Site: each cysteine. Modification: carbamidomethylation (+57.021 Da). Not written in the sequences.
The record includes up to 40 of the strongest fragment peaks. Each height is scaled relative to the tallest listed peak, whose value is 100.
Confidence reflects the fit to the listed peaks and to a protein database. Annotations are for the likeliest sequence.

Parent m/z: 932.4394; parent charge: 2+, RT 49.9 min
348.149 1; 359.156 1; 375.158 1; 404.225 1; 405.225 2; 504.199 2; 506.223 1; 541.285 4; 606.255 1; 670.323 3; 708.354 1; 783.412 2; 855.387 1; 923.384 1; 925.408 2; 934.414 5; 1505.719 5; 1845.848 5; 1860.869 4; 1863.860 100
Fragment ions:
  359.16 b4+
  404.23 y3+
  504.20 b5-H2O+
  541.29 y4+
  670.32 y5+
  783.41 y6+
  1505.72 y12+
  1863.86 p+
Possible sequences:
1. AGTEYTSEELIEHWAK, probability 90%
Chemical formula: C83H122N20O29; Theoretical neutral mass: 1862.8687 Da; Mass error: -2.4 ppm; Intensity explained: 82%; Bonds covered: 5 of 15; Neutral mass: 1862.864 Da; Order not fixed by the main ion series: A1-E4, Y5-L10, W14-K16

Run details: Digest: trypsin.